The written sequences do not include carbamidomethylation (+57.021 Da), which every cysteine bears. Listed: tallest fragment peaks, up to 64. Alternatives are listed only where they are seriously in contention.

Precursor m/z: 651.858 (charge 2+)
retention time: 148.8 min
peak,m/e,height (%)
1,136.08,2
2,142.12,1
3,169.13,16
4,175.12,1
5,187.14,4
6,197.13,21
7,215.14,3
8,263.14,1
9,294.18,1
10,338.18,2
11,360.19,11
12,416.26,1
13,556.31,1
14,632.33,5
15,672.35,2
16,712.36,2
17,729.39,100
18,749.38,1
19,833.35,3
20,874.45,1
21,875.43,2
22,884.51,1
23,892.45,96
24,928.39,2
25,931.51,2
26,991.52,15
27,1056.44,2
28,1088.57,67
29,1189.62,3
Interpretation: LTPVYPSEQLR - confident
Intensity explained: 91%; Bonds covered: 8 of 10; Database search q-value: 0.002; Species: Schaalia odontolytica; Observed mass: 1301.701 Da
Peak annotations: 136.08 -> immonium Y; 175.12 -> y1; 187.14 -> a2; 197.13 -> b2-18; 215.14 -> b2; 263.14 -> internal VY; 294.18 -> b3-18; 360.19 -> internal PVY; 416.26 -> y3; 556.31 -> b5-18; 632.33 -> y5; 712.36 -> y6-17; 729.39 -> y6; 874.45 -> y7-18; 875.43 -> y7-17; 892.45 -> y7; 991.52 -> y8; 1088.57 -> y9; 1189.62 -> y10

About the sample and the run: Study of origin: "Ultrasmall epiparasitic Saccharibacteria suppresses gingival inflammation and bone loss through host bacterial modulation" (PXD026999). Origin (species): Schaalia odontolytica. Conditions of this sample: material: cell wall; medium: brain heart infusion (BHI) broth; time: 24 h growth; extract: mutanolysin-released cell wall proteins. Protease for the digest: trypsin. Mass spectrometer used: Orbitrap Fusion.